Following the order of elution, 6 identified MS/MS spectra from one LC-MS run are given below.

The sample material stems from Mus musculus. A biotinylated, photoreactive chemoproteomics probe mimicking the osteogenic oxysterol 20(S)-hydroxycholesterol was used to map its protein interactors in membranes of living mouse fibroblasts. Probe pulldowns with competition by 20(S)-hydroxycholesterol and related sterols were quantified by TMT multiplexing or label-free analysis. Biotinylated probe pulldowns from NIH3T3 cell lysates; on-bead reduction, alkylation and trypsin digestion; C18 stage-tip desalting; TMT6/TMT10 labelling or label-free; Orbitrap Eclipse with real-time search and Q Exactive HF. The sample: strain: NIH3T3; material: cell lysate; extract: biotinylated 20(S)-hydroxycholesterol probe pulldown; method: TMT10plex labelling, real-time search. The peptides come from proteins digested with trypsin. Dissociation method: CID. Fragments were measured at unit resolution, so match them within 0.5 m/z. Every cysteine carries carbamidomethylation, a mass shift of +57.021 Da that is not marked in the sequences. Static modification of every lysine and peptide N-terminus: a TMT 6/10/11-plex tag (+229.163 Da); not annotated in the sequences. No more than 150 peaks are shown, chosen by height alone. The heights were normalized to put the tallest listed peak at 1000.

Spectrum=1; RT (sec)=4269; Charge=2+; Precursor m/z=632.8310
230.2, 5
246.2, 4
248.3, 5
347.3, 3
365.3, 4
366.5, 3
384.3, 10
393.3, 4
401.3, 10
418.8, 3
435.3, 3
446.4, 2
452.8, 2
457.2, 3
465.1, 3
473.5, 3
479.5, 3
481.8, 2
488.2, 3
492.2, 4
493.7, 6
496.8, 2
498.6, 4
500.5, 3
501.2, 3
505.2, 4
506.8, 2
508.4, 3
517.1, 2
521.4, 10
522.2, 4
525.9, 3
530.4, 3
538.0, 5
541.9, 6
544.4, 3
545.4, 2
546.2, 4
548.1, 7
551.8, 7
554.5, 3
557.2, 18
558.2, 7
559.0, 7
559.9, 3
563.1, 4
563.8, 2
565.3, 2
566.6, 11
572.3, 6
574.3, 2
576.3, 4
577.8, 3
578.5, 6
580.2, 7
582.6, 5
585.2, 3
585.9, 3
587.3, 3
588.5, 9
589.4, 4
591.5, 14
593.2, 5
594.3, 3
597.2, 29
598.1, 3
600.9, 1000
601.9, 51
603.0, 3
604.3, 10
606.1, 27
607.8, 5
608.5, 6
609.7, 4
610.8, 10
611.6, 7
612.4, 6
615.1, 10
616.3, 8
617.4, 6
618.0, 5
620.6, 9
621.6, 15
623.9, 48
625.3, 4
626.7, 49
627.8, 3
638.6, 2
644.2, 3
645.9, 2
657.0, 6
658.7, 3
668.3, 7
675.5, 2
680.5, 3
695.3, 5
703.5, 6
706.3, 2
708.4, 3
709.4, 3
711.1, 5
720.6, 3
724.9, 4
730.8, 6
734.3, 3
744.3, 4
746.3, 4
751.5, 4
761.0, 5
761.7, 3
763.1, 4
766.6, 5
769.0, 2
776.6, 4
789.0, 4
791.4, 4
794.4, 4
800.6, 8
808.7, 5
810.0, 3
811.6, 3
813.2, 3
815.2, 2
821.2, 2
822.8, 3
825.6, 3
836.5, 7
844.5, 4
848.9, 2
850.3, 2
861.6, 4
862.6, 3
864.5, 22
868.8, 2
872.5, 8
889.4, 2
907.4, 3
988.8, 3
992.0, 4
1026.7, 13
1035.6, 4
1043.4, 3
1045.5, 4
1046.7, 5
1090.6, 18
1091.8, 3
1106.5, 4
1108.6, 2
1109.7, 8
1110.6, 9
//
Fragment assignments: 597.2 -> y5; 598.1 -> y5 isotope; 623.9 -> parent-H2O²⁺; 864.5 -> b5
Candidate sequences:
* YQM[Oxidation]PVPER (0.90)
Theoretical neutral mass: 1263.6484 Da
Bonds covered: 2 of 7
Protein match: Interleukin-1 receptor-like 1 (Il1rl1, P14719)
Residues: 538-545

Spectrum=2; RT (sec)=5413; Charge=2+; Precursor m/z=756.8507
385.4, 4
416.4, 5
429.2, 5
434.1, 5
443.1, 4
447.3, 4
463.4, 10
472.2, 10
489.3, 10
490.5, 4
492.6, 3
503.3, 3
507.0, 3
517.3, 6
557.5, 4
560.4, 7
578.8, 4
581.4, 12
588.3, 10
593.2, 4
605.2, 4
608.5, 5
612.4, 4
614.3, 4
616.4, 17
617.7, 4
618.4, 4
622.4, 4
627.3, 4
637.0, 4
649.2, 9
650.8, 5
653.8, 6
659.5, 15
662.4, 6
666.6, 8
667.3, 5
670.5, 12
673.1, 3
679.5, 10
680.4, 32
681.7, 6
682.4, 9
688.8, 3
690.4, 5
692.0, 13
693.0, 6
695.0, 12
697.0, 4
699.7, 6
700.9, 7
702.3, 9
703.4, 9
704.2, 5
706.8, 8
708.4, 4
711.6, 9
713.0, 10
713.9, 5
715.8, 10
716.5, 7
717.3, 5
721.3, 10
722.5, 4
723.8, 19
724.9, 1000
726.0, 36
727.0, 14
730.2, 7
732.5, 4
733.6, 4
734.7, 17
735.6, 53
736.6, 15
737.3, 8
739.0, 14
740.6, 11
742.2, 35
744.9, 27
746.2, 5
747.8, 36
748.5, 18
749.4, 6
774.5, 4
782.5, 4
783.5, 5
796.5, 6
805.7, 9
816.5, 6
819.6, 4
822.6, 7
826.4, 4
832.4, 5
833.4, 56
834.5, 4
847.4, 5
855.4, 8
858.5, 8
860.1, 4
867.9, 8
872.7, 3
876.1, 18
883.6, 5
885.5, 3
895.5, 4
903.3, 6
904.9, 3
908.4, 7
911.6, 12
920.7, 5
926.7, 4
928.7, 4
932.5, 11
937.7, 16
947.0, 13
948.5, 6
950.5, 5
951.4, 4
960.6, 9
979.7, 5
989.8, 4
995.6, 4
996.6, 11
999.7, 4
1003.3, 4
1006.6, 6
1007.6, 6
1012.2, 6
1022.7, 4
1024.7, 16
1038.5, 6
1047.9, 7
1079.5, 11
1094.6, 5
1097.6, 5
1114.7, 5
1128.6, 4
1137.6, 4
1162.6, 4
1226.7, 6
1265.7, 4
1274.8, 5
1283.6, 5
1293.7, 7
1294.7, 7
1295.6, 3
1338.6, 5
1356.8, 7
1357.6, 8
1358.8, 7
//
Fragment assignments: 680.4 -> b4; 747.8 -> parent-H2O²⁺; 833.4 -> y7; 834.5 -> y7 isotope
Candidate sequences:
* GM[Oxidation]FVPSCPGCR (0.90)
Theoretical neutral mass: 1511.6886 Da
Bonds covered: 1 of 10
Protein match: Natural resistance-associated macrophage protein 2 (Slc11a2, P49282)
Residues: 239-249

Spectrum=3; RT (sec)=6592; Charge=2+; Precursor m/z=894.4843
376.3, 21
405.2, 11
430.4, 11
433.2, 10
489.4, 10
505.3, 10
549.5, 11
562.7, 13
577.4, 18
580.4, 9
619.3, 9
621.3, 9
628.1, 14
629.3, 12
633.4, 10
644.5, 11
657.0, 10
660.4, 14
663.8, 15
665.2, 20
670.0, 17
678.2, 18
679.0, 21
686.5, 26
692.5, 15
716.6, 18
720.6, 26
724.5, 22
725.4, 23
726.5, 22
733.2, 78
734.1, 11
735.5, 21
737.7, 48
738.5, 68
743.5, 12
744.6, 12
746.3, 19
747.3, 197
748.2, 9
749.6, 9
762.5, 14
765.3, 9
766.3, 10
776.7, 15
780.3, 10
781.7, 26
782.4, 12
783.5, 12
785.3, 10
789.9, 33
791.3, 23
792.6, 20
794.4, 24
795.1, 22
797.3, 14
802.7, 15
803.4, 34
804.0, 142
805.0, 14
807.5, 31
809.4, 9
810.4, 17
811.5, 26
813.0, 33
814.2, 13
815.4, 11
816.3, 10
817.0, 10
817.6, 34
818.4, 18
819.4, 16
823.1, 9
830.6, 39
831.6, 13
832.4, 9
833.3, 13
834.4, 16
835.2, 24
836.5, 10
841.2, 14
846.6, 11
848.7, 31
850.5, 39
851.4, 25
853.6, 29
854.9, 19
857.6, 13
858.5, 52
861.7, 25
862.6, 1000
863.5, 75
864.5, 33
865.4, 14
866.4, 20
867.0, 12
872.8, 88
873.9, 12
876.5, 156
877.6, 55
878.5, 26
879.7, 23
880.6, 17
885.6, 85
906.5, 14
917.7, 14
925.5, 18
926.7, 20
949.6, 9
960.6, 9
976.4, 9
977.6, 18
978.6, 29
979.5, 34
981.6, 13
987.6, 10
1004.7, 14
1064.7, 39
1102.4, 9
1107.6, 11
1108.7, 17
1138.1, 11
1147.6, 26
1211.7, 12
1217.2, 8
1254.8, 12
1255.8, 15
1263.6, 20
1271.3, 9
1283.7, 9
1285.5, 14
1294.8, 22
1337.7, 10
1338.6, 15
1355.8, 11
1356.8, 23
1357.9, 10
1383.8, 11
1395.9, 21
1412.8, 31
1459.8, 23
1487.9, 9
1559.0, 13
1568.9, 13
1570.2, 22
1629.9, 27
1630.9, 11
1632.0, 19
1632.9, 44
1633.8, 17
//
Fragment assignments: 376.3 -> y1; 720.6 -> y4; 724.5 -> b4; 807.5 -> y5; 811.5 -> b5; 885.6 -> parent-H2O²⁺; 1064.7 -> y8; 1395.9 -> b11-NH3; 1412.8 -> b11; 1459.8 -> y11
Candidate sequences:
* VTFM[Oxidation]SAVSSQEK (0.90)
Theoretical neutral mass: 1786.9541 Da
Bonds covered: 6 of 11
Protein match: Leucyl-cystinyl aminopeptidase (Lnpep, Q8C129)
Residues: 219-230

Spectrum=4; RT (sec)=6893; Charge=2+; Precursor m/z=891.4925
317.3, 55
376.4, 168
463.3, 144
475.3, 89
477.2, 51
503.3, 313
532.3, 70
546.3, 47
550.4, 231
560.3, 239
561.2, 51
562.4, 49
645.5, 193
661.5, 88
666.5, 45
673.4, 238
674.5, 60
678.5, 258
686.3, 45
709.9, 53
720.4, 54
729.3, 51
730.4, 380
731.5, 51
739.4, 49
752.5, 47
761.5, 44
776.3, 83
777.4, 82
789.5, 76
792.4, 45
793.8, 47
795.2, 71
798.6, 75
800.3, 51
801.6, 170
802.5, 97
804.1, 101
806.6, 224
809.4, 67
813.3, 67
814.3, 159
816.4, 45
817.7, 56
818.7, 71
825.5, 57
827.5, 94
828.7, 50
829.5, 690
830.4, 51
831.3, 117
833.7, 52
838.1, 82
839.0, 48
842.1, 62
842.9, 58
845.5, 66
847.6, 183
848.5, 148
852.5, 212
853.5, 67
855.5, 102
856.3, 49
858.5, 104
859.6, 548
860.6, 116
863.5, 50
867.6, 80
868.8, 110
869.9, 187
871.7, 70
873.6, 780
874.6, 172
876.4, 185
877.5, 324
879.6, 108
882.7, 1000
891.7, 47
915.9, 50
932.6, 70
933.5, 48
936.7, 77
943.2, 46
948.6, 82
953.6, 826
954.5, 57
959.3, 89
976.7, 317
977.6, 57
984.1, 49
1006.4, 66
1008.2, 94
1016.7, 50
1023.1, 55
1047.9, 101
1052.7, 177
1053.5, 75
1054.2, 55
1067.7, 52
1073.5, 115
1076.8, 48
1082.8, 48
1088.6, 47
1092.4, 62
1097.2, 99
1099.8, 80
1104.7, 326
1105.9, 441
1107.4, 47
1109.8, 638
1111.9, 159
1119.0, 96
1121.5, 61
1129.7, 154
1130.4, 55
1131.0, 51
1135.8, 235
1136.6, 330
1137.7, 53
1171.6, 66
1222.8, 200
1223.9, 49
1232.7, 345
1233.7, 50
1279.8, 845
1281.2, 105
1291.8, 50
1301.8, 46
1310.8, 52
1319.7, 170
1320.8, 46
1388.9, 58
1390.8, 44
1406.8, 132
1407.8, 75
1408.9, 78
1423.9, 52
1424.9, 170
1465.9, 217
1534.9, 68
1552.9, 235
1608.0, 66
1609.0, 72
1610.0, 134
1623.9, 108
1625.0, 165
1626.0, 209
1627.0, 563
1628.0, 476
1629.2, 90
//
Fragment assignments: 317.3 -> b1; 376.4 -> y1; 463.3 -> y2; 475.3 -> a3; 503.3 -> b3; 550.4 -> y3; 560.3 -> b4; 561.2 -> b4 isotope; 645.5 -> a5; 661.5 -> y4-NH3; 673.4 -> b5; 674.5 -> b5 isotope; 678.5 -> y4; 730.4 -> b6; 731.5 -> b6 isotope; 789.5 -> y5-NH3; 801.6 -> a7; 806.6 -> y5; 829.5 -> b7; 830.4 -> b7 isotope; 882.7 -> parent-H2O²⁺; 936.7 -> y6-NH3; 953.6 -> y6; 954.5 -> y6 isotope; 976.7 -> b8; 977.6 -> b8 isotope; 1052.7 -> y7; 1053.5 -> y7 isotope; 1104.7 -> b9; 1109.8 -> y8; 1222.8 -> y9; 1223.9 -> y9 isotope; 1232.7 -> b10; 1233.7 -> b10 isotope; 1279.8 -> y10; 1291.8 -> a11; 1301.8 -> b11-H2O; 1319.7 -> b11; 1320.8 -> b11 isotope; 1388.9 -> b12-H2O; 1390.8 -> y11-H2O; 1406.8 -> b12; 1407.8 -> b12 isotope; 1408.9 -> y11; 1465.9 -> y12
Candidate sequences:
* SGEGLGVFQQSSK (0.99)
Theoretical neutral mass: 1780.9725 Da
Bonds covered: 12 of 12
Protein match: Solute carrier family 15 member 4 (Slc15a4, Q91W98)
Residues: 281-293

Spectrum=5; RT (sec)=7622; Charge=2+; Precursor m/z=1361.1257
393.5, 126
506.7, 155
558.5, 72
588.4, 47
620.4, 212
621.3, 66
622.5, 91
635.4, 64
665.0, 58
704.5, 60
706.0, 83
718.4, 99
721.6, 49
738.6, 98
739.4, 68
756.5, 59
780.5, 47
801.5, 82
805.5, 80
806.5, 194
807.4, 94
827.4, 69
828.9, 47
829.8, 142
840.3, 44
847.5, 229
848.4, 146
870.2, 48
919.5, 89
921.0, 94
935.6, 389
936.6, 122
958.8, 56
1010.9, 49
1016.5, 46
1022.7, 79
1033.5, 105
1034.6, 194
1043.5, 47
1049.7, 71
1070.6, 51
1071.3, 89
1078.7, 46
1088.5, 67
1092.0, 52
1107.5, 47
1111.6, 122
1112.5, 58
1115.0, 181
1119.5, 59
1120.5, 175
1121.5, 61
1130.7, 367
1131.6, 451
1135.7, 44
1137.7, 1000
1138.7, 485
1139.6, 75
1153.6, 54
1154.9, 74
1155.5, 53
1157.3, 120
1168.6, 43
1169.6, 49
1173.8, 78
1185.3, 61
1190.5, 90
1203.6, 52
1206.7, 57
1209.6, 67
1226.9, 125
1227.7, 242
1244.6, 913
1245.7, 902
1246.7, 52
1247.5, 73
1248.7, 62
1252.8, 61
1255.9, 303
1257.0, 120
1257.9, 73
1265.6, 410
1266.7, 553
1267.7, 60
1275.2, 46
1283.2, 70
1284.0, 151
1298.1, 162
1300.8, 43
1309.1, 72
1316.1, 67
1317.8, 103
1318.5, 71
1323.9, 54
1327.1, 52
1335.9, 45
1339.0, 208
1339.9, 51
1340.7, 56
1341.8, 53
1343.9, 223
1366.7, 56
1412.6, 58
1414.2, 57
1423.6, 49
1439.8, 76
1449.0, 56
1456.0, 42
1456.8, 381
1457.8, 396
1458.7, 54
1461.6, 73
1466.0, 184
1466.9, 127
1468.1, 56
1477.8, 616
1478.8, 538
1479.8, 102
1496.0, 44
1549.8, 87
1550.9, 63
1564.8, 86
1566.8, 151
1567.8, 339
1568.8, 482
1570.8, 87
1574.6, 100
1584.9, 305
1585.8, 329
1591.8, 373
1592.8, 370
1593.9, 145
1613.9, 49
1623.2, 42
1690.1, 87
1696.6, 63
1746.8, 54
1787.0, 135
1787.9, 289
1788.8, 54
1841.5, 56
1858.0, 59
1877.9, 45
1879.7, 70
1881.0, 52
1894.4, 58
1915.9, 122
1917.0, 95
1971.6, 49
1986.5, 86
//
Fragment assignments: 393.5 -> b1; 506.7 -> b2; 620.4 -> b3; 621.3 -> b3 isotope; 718.4 -> y6; 806.5 -> b4; 807.4 -> b4 isotope; 847.5 -> y7; 848.4 -> y7 isotope; 935.6 -> b5; 936.6 -> b5 isotope; 1016.5 -> y9-NH3; 1022.7 -> b6; 1033.5 -> y9; 1119.5 -> b7-H2O; 1120.5 -> b7-NH3; 1121.5 -> b7-NH3 isotope; 1130.7 -> y10; 1137.7 -> b7; 1138.7 -> b7 isotope; 1227.7 -> y11-NH3; 1244.6 -> y11; 1245.7 -> y11 isotope; 1265.6 -> b8; 1439.8 -> y13-NH3; 1456.8 -> y13; 1457.8 -> y13 isotope; 1477.8 -> b10; 1478.8 -> b10 isotope; 1566.8 -> y14-H2O; 1584.9 -> y14; 1585.8 -> y14 isotope; 1591.8 -> b11; 1592.8 -> b11 isotope; 1787.0 -> y16; 1858.0 -> b14-NH3; 1915.9 -> y17; 1917.0 -> y17 isotope
Candidate sequences:
* YLNWESDQPDNPGEENCGVIR (0.99)
Theoretical neutral mass: 2720.2339 Da
Bonds covered: 13 of 20
Protein match: C-type mannose receptor 2 (Mrc2, Q64449)
Residues: 318-338

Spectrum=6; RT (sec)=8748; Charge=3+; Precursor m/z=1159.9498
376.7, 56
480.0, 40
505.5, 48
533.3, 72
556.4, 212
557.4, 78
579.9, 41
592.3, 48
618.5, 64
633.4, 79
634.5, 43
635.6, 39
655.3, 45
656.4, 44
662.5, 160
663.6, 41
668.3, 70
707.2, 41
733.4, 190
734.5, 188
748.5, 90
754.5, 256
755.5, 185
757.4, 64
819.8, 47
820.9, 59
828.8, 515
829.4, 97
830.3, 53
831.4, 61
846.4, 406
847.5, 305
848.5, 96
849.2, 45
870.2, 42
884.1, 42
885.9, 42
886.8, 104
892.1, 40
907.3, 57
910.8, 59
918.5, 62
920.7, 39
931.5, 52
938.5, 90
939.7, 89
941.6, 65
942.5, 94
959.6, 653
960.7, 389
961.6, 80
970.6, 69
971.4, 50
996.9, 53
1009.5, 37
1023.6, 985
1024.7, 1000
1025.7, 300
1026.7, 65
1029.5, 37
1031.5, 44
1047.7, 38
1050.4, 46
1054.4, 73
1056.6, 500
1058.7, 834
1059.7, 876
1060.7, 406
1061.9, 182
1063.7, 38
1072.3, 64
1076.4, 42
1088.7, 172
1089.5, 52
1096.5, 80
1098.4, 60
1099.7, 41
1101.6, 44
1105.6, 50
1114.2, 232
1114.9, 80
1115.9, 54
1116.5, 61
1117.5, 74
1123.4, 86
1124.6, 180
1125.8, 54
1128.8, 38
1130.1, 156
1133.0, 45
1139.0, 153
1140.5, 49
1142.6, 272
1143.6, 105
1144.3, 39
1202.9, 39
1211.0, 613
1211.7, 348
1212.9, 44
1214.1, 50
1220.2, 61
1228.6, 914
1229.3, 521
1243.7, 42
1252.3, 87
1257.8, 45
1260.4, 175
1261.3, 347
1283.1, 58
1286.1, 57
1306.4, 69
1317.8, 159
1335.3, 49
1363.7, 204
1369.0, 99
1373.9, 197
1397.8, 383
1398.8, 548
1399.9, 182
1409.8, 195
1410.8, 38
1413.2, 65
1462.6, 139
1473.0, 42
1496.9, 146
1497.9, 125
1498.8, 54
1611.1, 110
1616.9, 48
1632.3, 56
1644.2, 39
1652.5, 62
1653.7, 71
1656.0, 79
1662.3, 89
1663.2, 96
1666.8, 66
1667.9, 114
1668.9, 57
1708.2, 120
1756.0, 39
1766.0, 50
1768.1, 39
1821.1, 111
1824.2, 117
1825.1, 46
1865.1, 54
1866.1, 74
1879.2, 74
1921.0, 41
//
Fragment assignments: 533.3 -> b3; 556.4 -> y5; 557.4 -> y5 isotope; 662.5 -> b4; 663.6 -> b4 isotope; 733.4 -> b5; 748.5 -> y12²⁺; 754.5 -> y7; 828.8 -> y13²⁺; 846.4 -> b6; 941.6 -> b7-H2O; 959.6 -> b7; 960.7 -> b7 isotope; 1023.6 -> y10; 1058.7 -> b8; 1211.0 -> y21²⁺; 1228.6 -> b19²⁺; 1260.4 -> y22²⁺; 1652.5 -> b28²⁺; 1656.0 -> y13
Candidate sequences:
* SSEEALIVPPDAVAVDCKDPGDVVPVGQR (0.99)
Theoretical neutral mass: 3476.8227 Da
Bonds covered: 12 of 28
Protein match: Integral membrane protein 2B (Itm2b, O89051)
Residues: 22-50